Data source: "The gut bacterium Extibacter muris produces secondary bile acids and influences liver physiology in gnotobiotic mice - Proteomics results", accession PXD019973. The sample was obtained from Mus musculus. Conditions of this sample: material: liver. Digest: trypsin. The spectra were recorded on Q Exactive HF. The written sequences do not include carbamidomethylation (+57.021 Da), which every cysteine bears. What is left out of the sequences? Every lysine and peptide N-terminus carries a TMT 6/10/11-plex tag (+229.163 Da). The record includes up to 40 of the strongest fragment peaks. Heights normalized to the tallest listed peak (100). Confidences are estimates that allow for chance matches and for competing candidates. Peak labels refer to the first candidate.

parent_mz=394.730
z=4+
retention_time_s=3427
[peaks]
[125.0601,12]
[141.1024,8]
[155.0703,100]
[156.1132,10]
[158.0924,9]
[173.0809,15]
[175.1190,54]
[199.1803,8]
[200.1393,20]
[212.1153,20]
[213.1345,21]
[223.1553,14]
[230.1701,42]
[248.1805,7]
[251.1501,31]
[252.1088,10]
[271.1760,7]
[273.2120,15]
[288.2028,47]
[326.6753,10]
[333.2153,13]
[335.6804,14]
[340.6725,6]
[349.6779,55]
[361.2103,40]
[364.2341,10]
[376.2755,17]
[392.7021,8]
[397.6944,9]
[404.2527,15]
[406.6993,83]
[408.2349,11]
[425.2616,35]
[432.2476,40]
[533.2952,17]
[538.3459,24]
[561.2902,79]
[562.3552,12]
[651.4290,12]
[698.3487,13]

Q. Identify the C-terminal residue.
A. The residue is arginine (R).

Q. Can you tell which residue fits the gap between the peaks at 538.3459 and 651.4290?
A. The match is leucine or isoleucine (L/I): gap 113.0831, residue mass 113.0841.

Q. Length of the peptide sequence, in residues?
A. Its length is 11 residues.

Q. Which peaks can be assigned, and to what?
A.
175.1190: y1 +R
288.2028: y2 +L
425.2616: y3 +H
213.1345: y3(2+)
538.3459: y4 +L
651.4290: y5 +L
361.2103: b1 +M
432.2476: b2 +A
561.2902: b3 +E
698.3487: b4 +H
349.6779: b4(2+)
406.6993: b5(2+) +N
158.0924: y1-17
271.1760: y2-17
408.2349: y3-17
340.6725: b4-18(2+)
397.6944: b5-18(2+)
333.2153: a1
404.2527: a2
533.2952: a3
223.1553: LH-28 internal
251.1501: LH internal
252.1088: HN internal
364.2341: LLH internal
230.1701: intact tag

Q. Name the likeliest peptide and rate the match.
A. MAEHNLLLHLR (confidence 0.99)